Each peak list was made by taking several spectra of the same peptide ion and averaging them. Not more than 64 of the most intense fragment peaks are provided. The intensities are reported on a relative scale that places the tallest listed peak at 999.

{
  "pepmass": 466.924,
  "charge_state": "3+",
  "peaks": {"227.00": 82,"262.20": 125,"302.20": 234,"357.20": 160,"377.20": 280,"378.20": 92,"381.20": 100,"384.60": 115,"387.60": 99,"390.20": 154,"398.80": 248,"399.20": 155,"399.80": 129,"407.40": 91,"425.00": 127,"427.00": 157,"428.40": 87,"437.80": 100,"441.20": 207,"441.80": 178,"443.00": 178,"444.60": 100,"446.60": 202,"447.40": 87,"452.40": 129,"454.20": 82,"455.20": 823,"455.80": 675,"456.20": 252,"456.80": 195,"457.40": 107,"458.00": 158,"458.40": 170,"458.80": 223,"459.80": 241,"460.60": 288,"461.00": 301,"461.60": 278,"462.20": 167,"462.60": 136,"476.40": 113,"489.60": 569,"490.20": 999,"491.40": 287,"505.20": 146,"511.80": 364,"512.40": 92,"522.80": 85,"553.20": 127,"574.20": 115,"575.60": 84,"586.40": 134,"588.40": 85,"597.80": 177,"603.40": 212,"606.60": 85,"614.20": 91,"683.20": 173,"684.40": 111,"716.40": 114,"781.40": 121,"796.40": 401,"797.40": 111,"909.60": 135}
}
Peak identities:
262.20  y2 +SR
377.20  y3 +D
490.20  y4 +L
603.40  y5 +L
716.40  y6 +L
357.20  b3 +DIK
454.20  b4 +P
796.40  b7 +DNL
398.80  b7++
455.20  b8++ +L
511.80  b9++ +L
461.00  precursor-H2O+++
378.20  y3 isotope
491.40  y4 isotope
797.40  b7 isotope
Candidate sequences:
1. DIKPDNLLLDSR - 0.99
Calculated monoisotopic mass: 1397.7514 Da; Intensity explained: 36%; Bond coverage: 7 of 11; Residues whose order the peaks leave open: D1-K3, D5-N6, S11-R12

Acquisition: Sample: Danio rerio. Fragmentation technique: CID. Expect fragment mass errors of up to 0.5 m/z.